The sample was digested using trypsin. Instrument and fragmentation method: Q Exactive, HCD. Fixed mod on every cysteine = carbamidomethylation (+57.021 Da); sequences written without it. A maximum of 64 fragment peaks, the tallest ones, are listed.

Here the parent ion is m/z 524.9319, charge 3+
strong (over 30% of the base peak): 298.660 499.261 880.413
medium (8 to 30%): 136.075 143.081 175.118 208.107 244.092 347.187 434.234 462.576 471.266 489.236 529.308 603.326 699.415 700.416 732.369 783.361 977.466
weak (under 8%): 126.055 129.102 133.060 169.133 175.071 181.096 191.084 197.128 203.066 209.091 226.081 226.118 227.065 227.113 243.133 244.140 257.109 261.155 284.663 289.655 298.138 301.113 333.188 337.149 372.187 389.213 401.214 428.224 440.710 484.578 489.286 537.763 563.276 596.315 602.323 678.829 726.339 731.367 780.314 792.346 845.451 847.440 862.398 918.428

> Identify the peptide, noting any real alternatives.
SRPSAPPPGYETASR (99%)

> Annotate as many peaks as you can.
imm Y 136.075, y1 175.118, b2-NH3 227.113, b2 244.140, b6-H2O²⁺ 289.655, b6²⁺ 298.660, y3 333.188, b7²⁺ 347.187, b4 428.224, y4 434.234, y8²⁺ 440.710, a5 471.266, y9²⁺ 489.236, b5 499.261, y10²⁺ 537.763, y5 563.276, b6 596.315, y6 726.339, y7 783.361, b9 847.440, y8-H2O 862.398, y8 880.413, y9 977.466

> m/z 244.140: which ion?
Ion: b2. m/z: 244.140. Corresponds to the first 2 residues (SR), charge 1+.

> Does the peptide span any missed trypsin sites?
None were missed.

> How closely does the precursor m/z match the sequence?
Compared with the calculated m/z (524.9303), the error amounts to +3.0 ppm.

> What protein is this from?
Lipid-anchored protein YDL012C (YDL012C, Q12489), residues 17 to 31.